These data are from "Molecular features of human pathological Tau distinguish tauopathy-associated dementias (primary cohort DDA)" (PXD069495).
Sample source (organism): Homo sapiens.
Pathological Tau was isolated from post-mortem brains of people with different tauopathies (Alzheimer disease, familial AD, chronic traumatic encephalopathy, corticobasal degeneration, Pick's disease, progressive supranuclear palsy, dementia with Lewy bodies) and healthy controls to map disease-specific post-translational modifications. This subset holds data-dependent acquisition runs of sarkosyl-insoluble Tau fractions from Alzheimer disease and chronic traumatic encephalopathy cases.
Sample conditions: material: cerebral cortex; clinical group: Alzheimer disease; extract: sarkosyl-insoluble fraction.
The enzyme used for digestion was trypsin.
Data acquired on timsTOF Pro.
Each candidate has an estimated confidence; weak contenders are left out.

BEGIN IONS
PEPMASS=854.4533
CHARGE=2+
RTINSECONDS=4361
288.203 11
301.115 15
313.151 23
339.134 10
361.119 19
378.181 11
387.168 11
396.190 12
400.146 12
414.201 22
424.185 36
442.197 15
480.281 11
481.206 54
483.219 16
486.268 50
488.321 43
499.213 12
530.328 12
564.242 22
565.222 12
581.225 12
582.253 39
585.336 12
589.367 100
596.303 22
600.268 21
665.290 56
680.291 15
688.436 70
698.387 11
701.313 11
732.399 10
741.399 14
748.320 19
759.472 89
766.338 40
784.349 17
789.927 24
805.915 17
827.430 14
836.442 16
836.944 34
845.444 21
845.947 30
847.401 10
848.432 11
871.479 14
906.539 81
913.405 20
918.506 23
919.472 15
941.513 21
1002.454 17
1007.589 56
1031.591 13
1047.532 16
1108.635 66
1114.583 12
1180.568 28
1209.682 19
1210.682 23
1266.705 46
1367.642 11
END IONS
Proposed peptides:
  EPSQGTTTFAVTSILR (confidence 0.99)
Elemental formula: C74H122N20O26
Theoretical neutral mass: 1706.8839 Da
Matched intensity: 59%
Protein match: Immunoglobulin heavy constant alpha 1 (IGHA1, P01876)
Position in protein: 284-299
Specificity: one end was not made by the enzyme
Stretches of unproven order: S3-Q4, S13-I14, L15-R16
Assigned peaks: y2 at 288.203, internal PSQ at 313.151, a4 at 414.201, b4-18 at 424.185, b4 at 442.197, b5-18 at 481.206, y4 at 488.321, b5 at 499.213, b6-18 at 582.253, y5 at 589.367, b6 at 600.268, y6 at 688.436, b7 at 701.313, y14-18^2 at 732.399, y14^2 at 741.399, y7 at 759.472, b8-18 at 784.349, y15^2 at 789.927, precursor-18^2 at 845.444, precursor-18^2+i at 845.947, y8 at 906.539, b10-18 at 1002.454, y9 at 1007.589, y10 at 1108.635, y11 at 1209.682, y11+i at 1210.682, y12 at 1266.705